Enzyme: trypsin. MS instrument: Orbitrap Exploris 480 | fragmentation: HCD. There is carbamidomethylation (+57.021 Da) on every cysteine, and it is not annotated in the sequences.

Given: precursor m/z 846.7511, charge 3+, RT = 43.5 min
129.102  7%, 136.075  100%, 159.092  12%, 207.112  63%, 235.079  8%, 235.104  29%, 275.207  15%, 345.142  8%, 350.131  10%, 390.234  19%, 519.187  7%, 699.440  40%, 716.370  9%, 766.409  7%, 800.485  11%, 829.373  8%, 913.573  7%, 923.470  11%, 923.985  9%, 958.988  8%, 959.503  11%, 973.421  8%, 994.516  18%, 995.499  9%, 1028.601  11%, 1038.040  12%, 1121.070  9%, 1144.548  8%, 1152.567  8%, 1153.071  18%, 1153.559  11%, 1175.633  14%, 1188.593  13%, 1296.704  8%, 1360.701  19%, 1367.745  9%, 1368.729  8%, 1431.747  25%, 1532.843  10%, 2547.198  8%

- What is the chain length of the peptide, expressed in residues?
  The peptide is 24 residues long.

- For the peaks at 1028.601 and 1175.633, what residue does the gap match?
  For a gap of 147.032, the match is methionine (M) with oxidation, with residue mass 147.035.

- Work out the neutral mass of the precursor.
  Mass (neutral) 2537.231 Da, computed as (m/z − 1.00728) × 3.

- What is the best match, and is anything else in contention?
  {"YADNSAADSLVAGQM[Oxidation]DLTPLVDKK": "99%"}

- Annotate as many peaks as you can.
  y1-H2O = 129.102; imm. Y = 136.075; a2 = 207.112; b2 = 235.104; y2 = 275.207; internal SAAD = 345.142; b3 = 350.131; y3 = 390.234; y6 = 699.440; y13++ = 716.370; y7 = 800.485; y8 = 913.573; y17++ = 923.470; y18++ = 958.988; y19++ = 994.516; y9 = 1028.601; y20++ = 1038.040; y22++ = 1152.567; y22++ isotope = 1153.071; y10 = 1175.633; y12-CH4SO = 1296.704; y12 = 1360.701; y13-CH4SO = 1367.745; y13 = 1431.747

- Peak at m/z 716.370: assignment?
  That peak, m/z 716.370, is y13++: the last 13 residues (AGQMDLTPLVDKK), charge 2+.